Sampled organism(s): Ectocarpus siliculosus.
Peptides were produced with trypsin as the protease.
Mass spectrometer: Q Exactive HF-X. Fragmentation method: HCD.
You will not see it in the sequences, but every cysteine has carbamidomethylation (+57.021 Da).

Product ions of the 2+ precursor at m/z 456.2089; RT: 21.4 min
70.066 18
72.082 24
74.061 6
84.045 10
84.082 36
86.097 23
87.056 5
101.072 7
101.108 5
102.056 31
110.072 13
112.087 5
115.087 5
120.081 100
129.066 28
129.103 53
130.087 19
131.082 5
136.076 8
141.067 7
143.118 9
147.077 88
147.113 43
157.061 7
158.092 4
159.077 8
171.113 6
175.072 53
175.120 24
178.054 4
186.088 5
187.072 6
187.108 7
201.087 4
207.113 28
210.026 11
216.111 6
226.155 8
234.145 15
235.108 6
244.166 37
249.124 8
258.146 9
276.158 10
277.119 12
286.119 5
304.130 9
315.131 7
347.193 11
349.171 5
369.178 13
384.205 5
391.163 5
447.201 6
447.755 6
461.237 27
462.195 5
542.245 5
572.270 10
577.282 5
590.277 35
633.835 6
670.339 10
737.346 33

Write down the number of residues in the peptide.
8 residues long.

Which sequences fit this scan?
SSFENAEK
Posterior probability: 99%

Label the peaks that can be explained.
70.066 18 unassigned
72.082 24 unassigned
74.061 6 unassigned
84.045 10 E-H2O immonium
84.082 36 K-NH3 immonium
86.097 23 unassigned
87.056 5 N immonium
101.072 7 unassigned
101.108 5 K immonium
102.056 31 E immonium
110.072 13 unassigned
112.087 5 unassigned
115.087 5 unassigned
120.081 100 F immonium
129.066 28 unassigned
129.103 53 y1-H2O+
130.087 19 y1-NH3+
131.082 5 unassigned
136.076 8 unassigned
141.067 7 unassigned
143.118 9 unassigned
147.077 88 a2+
147.113 43 y1+
157.061 7 b2-H2O+
158.092 4 int NA-CO
159.077 8 unassigned
171.113 6 unassigned
175.072 53 b2+
175.120 24 unassigned
178.054 4 unassigned
186.088 5 int NA
187.072 6 unassigned
187.108 7 unassigned
201.087 4 int AE
207.113 28 int SF-CO
210.026 11 unassigned
216.111 6 unassigned
226.155 8 unassigned
234.145 15 unassigned
235.108 6 int SF
244.166 37 unassigned
249.124 8 int FE-CO
258.146 9 y2-H2O+
276.158 10 y2+
277.119 12 int FE
286.119 5 unassigned
304.130 9 b3-H2O+
315.131 7 int ENA
347.193 11 y3+
349.171 5 unassigned
369.178 13 y6++
384.205 5 unassigned
391.163 5 int FEN
447.201 6 precursor-H2O++
447.755 6 unassigned
461.237 27 y4+
462.195 5 unassigned
542.245 5 unassigned
572.270 10 y5-H2O+
577.282 5 unassigned
590.277 35 y5+
633.835 6 unassigned
670.339 10 unassigned
737.346 33 y6+

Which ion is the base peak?
That peak, m/z 120.081, is F immonium: the immonium ion of phenylalanine.

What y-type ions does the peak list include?
y1, y2, y3, y4, y5 and y6.